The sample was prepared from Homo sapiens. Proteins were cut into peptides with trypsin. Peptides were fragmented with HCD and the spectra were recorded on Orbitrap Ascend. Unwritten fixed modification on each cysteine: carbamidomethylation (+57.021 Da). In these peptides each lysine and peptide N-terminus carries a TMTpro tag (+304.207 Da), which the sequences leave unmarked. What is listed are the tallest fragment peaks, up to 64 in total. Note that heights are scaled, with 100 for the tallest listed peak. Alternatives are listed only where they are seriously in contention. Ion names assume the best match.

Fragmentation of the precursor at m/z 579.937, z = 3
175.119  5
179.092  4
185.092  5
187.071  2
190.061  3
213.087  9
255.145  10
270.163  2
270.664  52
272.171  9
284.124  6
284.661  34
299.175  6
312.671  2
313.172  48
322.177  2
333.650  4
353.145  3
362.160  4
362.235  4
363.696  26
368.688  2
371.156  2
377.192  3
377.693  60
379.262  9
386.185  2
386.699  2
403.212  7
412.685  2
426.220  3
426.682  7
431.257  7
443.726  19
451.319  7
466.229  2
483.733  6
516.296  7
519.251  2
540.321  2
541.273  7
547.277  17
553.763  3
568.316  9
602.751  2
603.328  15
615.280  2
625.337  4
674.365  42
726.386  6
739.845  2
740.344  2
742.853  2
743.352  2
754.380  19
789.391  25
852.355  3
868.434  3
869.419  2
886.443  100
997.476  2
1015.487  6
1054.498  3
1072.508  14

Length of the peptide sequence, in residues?
The peptide has 13 residues.

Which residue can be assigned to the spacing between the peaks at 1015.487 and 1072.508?
The spacing comes out at 57.021. That corresponds to glycine (G), residue mass 57.021.

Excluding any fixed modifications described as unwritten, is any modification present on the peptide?
Yes. Modification(s): phosphorylation on S2.

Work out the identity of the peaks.
y1	175.119
int. PD-CO	185.092
int. GE	187.071
int. PD	213.087
y2-NH3	255.145
y2	272.171
int. GEP	284.124
b3-H3PO4++	284.661
b4-H3PO4++	313.172
b3++	333.650
b4++	362.160
b1	362.235
int. PDAS	371.156
b5-H3PO4++	377.693
y3-NH3	386.185
y3	403.212
b6-H3PO4++	426.220
b5++	426.682
b2-H3PO4	431.257
y8++	443.726
b7-H3PO4++	483.733
y4	516.296
b8-H3PO4++	519.251
precursor-H3PO4+++	547.277
b3-H3PO4	568.316
b9-H2O++	602.751
y5	603.328
int. PDASLM	615.280
b4-H3PO4	625.337
y6	674.365
b5-H3PO4	754.380
y7	789.391
b5	852.355
y8-H2O	868.434
y8-NH3	869.419
y8	886.443
y9-H2O	997.476
y9	1015.487
y10-H2O	1054.498
y10	1072.508

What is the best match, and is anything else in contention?
GS(+79.97)HGEPDASLMPR
Certainty: 0.99

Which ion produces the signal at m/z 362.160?
Peak m/z 362.160 -> b4++: the first 4 residues (GSHG), charge 2+.

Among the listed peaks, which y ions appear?
y1, y2, y3, y4, y5, y6, y7, y8, y9 and y10.

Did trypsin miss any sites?
No, none.